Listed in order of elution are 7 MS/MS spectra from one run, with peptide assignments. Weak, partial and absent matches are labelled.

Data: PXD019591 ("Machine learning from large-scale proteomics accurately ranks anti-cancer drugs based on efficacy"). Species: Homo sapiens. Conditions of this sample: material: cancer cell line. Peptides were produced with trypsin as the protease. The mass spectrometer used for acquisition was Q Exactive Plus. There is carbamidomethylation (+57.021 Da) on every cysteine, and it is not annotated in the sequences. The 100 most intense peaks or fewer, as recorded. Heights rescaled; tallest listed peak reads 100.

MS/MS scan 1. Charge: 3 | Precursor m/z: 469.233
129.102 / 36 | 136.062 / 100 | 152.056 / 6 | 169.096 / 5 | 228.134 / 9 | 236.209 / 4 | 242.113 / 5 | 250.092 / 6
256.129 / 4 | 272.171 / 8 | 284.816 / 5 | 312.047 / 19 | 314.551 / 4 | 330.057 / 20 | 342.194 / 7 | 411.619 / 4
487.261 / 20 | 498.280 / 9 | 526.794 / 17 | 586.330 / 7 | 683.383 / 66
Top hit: S[Phospho]SVGPSKPVSQPR
Conf.: uncertain
Could also be: SS[Phospho]VGPSKPVSQPR (uncertain)
Marked peaks (best match): 242.113 is GPS internal | 256.129 is b3-H3PO4 | 272.171 is y2 | 342.194 is y6++ | 487.261 is y4 | 498.280 is y9++ | 526.794 is y10++ | 586.330 is y5 | 683.383 is y6

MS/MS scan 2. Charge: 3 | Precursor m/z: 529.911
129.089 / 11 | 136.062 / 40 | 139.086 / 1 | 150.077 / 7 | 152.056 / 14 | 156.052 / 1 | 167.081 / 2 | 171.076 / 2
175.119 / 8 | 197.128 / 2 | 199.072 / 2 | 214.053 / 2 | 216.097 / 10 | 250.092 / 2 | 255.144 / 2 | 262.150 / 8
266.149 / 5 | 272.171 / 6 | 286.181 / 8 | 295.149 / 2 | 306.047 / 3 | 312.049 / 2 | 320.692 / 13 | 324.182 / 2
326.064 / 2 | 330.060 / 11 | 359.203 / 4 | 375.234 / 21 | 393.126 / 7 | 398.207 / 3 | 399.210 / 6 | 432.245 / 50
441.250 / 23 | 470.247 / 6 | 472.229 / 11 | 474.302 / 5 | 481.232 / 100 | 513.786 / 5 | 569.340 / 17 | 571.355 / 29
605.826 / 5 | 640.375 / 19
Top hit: TNTM[Oxidation]NGSKS[Phospho]PVISR
Conf.: secure
Molecular formula: C60H107N20O26PS
Marked peaks: 175.119 is y1 | 199.072 is b2-NH3 | 216.097 is b2 | 262.150 is y2 | 286.181 is y5++ | 320.692 is y6-H3PO4++ | 375.234 is y3 | 474.302 is y4 | 513.786 is y10-H3PO4++ | 571.355 is y5 | 640.375 is y6-H3PO4

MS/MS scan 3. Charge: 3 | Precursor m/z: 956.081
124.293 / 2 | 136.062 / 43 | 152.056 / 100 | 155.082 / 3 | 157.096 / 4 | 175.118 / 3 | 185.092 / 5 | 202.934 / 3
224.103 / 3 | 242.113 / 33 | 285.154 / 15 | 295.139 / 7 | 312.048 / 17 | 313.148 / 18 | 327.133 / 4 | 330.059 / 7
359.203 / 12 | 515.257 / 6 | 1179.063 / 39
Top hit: SPGAPSAGEAEARPS[Phospho]PSTTPLPDSS[Phospho]PSR
Conf.: outside chance
Could also be: SPGAPSAGEAEARPSPSTT[Phospho]PLPDSS[Phospho]PSR (outside chance)
Marked peaks (best match): 157.096 is a2 | 175.118 is y1 | 185.092 is b2 | 224.103 is b3-H2O | 242.113 is b3 | 285.154 is a4 | 295.139 is b4-H2O | 313.148 is b4 | 359.203 is y3 | 515.257 is y5-H3PO4

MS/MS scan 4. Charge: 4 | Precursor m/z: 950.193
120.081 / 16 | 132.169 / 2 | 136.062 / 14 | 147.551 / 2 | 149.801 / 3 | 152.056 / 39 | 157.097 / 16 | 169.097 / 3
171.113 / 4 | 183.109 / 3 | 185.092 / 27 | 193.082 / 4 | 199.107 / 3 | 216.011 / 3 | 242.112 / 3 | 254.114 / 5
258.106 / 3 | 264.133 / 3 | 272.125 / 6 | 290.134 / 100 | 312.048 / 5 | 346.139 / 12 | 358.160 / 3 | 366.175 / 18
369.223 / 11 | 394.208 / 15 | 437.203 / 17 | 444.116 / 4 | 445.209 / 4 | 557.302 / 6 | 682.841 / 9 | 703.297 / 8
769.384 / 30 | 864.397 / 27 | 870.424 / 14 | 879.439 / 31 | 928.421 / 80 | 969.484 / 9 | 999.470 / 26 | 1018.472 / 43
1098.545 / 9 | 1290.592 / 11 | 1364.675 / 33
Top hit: VEHPNGTGVLGPHS[Phospho]PPAQPTPGPPDNTLQETGTFPSS
Conf.: uncertain
Could also be: VEHPNGT[Phospho]GVLGPHSPPAQPTPGPPDNTLQETGTFPSS (outside chance)
Marked peaks (best match): 120.081 is imm F | 157.097 is GV internal | 169.097 is PA internal | 171.113 is LG internal | 185.092 is PS internal | 193.082 is y2 | 199.107 is PT internal | 258.106 is QE internal | 272.125 is y3-H2O | 290.134 is y3 | 366.175 is b3 | 394.208 is PPAQ internal | 437.203 is y4 | 682.841 is b14-H3PO4++ | 864.397 is b17++ | 879.439 is b18-H3PO4++ | 928.421 is b18++ | 1018.472 is b20-H2O++ | 1364.675 is b14-H3PO4

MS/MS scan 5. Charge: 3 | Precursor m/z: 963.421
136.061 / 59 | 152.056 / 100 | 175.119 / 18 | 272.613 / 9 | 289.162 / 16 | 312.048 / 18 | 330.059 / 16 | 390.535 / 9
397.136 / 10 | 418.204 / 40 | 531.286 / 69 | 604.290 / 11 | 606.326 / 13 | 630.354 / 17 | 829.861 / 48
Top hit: LTGPPSAGPGPAEPDSDDDSS[Phospho]DLVIENR
Conf.: outside chance
Could also be: LTGPPSAGPGPAEPDSDDDS[Phospho]SDLVIENR (outside chance); LTGPPSAGPGPAEPDS[Phospho]DDDSSDLVIENR (outside chance)
Marked peaks (best match): 175.119 is y1 | 289.162 is y2 | 418.204 is y3 | 531.286 is y4 | 606.326 is b7-H2O | 630.354 is y5 | 829.861 is y15-H3PO4++

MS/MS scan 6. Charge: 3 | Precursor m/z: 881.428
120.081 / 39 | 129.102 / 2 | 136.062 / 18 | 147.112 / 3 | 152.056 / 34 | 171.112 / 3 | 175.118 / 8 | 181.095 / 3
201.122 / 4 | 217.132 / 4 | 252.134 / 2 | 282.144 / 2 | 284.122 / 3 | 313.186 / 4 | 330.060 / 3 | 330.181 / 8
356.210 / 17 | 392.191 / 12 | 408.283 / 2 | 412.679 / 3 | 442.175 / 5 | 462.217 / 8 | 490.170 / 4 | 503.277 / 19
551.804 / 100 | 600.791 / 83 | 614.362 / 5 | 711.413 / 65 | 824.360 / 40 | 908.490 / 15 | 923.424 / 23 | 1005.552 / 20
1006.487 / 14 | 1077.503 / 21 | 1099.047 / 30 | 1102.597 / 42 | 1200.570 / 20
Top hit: ISFPPSCPDAVVATPPGAS[Phospho]PPVKDR
Conf.: probable
Molecular formula: C114H181N30O38PS
Marked peaks: 120.081 is imm F | 171.112 is AV internal | 175.118 is y1 | 201.122 is b2 | 252.134 is PPG internal | 282.144 is PPS internal | 284.122 is PDA internal | 330.181 is b3-H2O | 356.210 is y6++ | 442.175 is PPSC internal | 490.170 is PPGAS[Phospho] internal | 503.277 is y10-H3PO4++ | 551.804 is y11-H3PO4++ | 600.791 is y11++ | 614.362 is y5 | 711.413 is y6 | 908.490 is y9-H3PO4 | 1005.552 is y10-H3PO4 | 1006.487 is y9 | 1099.047 is y22-H3PO4++ | 1102.597 is y11-H3PO4 | 1200.570 is y11

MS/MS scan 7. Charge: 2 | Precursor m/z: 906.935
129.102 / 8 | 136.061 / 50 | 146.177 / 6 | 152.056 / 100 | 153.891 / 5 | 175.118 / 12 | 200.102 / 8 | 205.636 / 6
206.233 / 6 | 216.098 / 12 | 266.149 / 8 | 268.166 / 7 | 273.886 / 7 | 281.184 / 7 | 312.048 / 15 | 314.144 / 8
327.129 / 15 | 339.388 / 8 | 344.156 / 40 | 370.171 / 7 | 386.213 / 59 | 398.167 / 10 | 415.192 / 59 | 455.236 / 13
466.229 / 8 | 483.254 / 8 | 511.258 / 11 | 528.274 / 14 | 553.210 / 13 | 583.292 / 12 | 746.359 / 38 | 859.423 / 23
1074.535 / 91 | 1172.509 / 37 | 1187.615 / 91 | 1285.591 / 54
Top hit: TNQAILSQLYQS[Phospho]PNR
Conf.: secure
Molecular formula: C74H122N23O28P
Marked peaks: 175.118 is y1 | 200.102 is QA internal | 216.098 is b2 | 314.144 is NQA internal | 327.129 is b3-NH3 | 344.156 is b3 | 386.213 is y3 | 398.167 is b4-NH3 | 415.192 is b4 | 455.236 is y4-H3PO4 | 528.274 is b5 | 553.210 is y4 | 583.292 is y5-H3PO4 | 746.359 is y6-H3PO4 | 1074.535 is y9-H3PO4 | 1172.509 is y9 | 1187.615 is y10-H3PO4 | 1285.591 is y10